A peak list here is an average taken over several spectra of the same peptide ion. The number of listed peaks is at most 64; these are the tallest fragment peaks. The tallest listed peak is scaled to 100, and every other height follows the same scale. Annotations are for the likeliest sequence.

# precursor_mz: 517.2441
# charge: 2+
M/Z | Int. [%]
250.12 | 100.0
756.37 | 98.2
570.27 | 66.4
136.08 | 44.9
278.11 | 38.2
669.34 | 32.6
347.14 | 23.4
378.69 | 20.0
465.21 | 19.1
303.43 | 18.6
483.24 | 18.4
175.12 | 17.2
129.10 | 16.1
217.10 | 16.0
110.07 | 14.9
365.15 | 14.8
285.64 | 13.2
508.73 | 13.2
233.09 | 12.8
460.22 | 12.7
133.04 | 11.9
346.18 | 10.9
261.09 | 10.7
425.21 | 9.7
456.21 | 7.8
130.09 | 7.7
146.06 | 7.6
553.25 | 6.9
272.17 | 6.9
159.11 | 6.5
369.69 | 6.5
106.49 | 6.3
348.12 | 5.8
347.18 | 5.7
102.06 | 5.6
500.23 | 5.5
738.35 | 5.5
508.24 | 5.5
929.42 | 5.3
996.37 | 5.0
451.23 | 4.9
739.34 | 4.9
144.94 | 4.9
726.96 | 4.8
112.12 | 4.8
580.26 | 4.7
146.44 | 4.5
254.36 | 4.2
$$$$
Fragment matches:
175.12	y1+ +R
346.18	y3+ +NG
483.24	y4+ +H
570.27	y5+ +S
285.64	y5++
669.34	y6+ +V
756.37	y7+ +S
378.69	y7++
460.22	y8++ +Y
278.11	b2+ +NY
365.15	b3+ +S
553.25	y5-NH3+
739.34	y7-NH3+
369.69	y7-H2O++
261.09	b2-NH3+
347.14	b3-H2O+
348.12	b3-NH3+
250.12	a2+
508.24	precursor-H2O++
508.73	precursor-NH3++
110.07	immonium H
136.08	immonium Y
347.18	y3+ isotope
Peptide matches:
1) NYSVSHNGR | very high
Calculated mass: 1032.4737 Da
Taxon: Escherichia coli

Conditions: This one is from Escherichia coli. MS/MS fragmentation: HCD.